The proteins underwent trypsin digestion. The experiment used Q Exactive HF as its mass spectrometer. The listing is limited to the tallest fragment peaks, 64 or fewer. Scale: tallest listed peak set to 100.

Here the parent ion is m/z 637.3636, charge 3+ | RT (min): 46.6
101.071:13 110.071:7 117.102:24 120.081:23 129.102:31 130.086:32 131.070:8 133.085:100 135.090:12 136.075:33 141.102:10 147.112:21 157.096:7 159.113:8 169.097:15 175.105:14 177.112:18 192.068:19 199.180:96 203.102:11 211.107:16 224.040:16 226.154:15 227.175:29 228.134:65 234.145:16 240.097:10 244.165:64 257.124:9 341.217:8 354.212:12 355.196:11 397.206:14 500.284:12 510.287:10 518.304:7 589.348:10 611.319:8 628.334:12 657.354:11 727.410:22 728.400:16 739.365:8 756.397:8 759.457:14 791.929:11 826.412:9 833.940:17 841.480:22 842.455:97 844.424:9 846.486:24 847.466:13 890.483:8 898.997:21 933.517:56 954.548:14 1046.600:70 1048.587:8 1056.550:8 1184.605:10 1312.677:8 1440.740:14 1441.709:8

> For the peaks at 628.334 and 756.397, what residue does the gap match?
That is a gap of 128.063, so it matches glutamine (Q) (residue mass 128.059).

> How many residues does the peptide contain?
16 residues long.

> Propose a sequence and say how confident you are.
LLTEIRDLLSQQQQPK
Probability: 99%

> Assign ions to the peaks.
147.112: y1 | 244.165: y2 | 500.284: y4 | 628.334: y5 | 756.397: y6 | 1184.605: y10 | 727.410: y12 2+ | 791.929: y13 2+ | 842.455: y14 2+ | 898.997: y15 2+ | 227.175: b2 | 841.480: b7 | 954.548: b8 | 129.102: y1-H2O | 130.086: y1-NH3 | 226.154: y2-H2O | 354.212: y3-H2O | 355.196: y3-NH3 | 611.319: y5-NH3 | 739.365: y6-NH3 | 826.412: y7-NH3 | 833.940: y14-NH3 2+ | 890.483: y15-NH3 2+ | 199.180: a2 | 101.071: Q immonium

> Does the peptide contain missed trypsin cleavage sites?
Count: 1. Location: after R6.

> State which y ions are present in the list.
y1, y2, y4, y5, y6, y10, y12, y13, y14 and y15.